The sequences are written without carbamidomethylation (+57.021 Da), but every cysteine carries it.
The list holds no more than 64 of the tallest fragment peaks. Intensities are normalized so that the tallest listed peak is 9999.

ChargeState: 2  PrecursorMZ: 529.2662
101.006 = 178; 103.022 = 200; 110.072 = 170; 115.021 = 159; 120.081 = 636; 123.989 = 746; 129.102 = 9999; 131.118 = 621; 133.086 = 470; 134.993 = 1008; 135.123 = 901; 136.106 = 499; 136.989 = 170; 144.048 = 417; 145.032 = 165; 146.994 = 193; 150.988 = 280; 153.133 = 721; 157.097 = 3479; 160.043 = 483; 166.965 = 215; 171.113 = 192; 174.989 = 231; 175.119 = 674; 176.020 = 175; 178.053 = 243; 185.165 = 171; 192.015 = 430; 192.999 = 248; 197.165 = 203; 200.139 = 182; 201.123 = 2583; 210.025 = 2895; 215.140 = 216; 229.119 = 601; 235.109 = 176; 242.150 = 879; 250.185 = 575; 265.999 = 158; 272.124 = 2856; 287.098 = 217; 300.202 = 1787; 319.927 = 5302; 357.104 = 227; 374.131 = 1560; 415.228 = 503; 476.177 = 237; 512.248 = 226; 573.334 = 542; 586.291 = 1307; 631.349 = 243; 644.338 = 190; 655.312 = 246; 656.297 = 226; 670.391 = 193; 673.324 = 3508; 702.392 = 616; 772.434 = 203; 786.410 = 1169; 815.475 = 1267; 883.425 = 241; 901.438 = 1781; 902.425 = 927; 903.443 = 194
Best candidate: GVDLSGNDFK(+6) (prob. 99%)
Mass error: -0.4 ppm; Matched intensity: 60%; Cleavages seen: 7 of 9; From protein: Protein flightless-1 homolog (Flii, Q9JJ28); Residues: 12-21; Taxon: Mus musculus; Precursor neutral mass: 1056.518 Da; Residues the ladder does not order: G1-V2, G6-N7
Explained peaks: 129.102 = a2+; 673.324 = y6+; 157.097 = b2+; 272.124 = b3+; 201.123 = LS internal; 300.202 = y2+; 901.438 = y8+; 374.131 = SGND internal; 586.291 = y5+; 786.410 = y7+; 135.123 = y1-H2O+; 153.133 = y1+; 120.081 = imm. F; 229.119 = DL internal; 415.228 = y3+; 136.106 = y1-NH3+; 655.312 = y6-H2O+; 883.425 = y8-H2O+; 512.248 = y4-NH3+; 656.297 = y6-NH3+; 287.098 = GND internal

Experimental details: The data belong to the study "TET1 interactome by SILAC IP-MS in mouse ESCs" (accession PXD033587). Organism: Mus musculus. The study asks whether TET1 has catalytic activity-independent functions at bivalent genes in mouse embryonic stem cells by mapping its protein interactome. FLAG-tagged TET1 immunoprecipitates were compared with empty-vector immunoprecipitates by SILAC, in two label-swapped biological replicates. Sample conditions: material: embryonic stem cells; silac mix: Tet1 FLAG IP (light) vs empty vector IP (heavy). Protease for the digest: trypsin. Recorded with HCD fragmentation (instrument: LTQ Orbitrap Velos).